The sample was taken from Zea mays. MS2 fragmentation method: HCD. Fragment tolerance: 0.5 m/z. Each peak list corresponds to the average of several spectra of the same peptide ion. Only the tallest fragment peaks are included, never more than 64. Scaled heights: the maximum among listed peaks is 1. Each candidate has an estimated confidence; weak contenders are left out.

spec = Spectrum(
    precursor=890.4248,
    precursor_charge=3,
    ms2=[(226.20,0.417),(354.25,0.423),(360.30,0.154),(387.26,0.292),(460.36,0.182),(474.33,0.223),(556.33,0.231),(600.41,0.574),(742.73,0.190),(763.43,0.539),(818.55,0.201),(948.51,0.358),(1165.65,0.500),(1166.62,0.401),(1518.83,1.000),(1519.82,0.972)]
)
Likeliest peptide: QYISVSGTPSMPQQFAIAYHQC(+57.02)R - 60%
Interpreted peaks: 387.26 is b(3)-H2O | 474.33 is b(4)-H2O or y(7)²⁺ | 600.41 is y(4) | 763.43 is y(5) | 818.55 is b(8)-H2O | 1165.65 is y(9) | 1166.62 is y(9)+i | 1518.83 is y(12) | 1519.82 is y(12)+i